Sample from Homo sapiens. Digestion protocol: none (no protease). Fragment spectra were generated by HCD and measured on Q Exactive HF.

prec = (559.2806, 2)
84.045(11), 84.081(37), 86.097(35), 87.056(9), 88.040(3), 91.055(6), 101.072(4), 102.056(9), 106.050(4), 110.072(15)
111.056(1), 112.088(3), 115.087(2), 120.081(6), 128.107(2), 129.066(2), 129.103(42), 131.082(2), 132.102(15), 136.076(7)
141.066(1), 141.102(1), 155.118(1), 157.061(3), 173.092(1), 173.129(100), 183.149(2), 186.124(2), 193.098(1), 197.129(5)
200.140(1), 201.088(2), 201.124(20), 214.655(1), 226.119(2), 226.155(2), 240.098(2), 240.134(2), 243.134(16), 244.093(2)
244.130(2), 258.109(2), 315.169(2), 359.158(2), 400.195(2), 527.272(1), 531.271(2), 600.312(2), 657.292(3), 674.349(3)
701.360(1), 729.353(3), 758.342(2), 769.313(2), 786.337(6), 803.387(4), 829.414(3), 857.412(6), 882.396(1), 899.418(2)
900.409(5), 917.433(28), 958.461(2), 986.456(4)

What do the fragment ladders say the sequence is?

From precursor m/z 559.2806 and charge 2+, the neutral mass comes to 1116.547 Da.

y ions, from the C-terminus, starting at water plus a proton (19.018):
y1 132.102: +113.084 = L/I
y 674.349: +542.247 = a gap, left open
y 803.387: +129.038 = E
y 917.433: +114.046 = N
Final y -> MH+: 200.12 = maybe L/I + S, or T + V; order not shown

b series from the N-terminal end, starting value H+ (1.007):
b2 201.124: +200.117 = maybe L/I + S, or T + V; order not shown
b3 315.169: +114.045 = N
b5 600.312: +285.143 = maybe E + R, or V + W; order not shown
b6 729.353: +129.041 = E
b7 857.412: +128.059 = Q
b8 986.456: +129.044 = E
Whole peptide (MH+, less water) minus the last b ion: 113.09 = L/I

Between the cleavages of b 600.312 and y 674.349, by the precursor mass: 156.10 = R

Partial sequence: [200.117 Da]NEREQEL. L stands for leucine or isoleucine, which have the same mass.

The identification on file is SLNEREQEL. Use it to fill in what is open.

Gap 200.117 -> SL (200.116)
Its calculated mass is 1116.541 Da, and the precursor gives 1116.547.

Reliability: 99%
Peaks accounted for: 84.045 (Imm-E-H2O), 86.097 (Imm-L/I), 87.056 (Imm-N), 101.072 (Imm-Q), 102.056 (Imm-E), 112.088 (Imm-R-NH3), 132.102 (y1), 173.129 (a2), 201.124 (b2), 240.098 (EQ-H2O internal), 243.134 (y2-H2O), 244.093 (NE internal), 258.109 (EQ internal), 315.169 (b3), 400.195 (NER internal), 600.312 (b5), 674.349 (y5), 701.360 (a6), 729.353 (b6), 803.387 (y6), 829.414 (a7), 857.412 (b7), 899.418 (y7-H2O), 900.409 (y7-NH3), 917.433 (y7), 958.461 (a8), 986.456 (b8)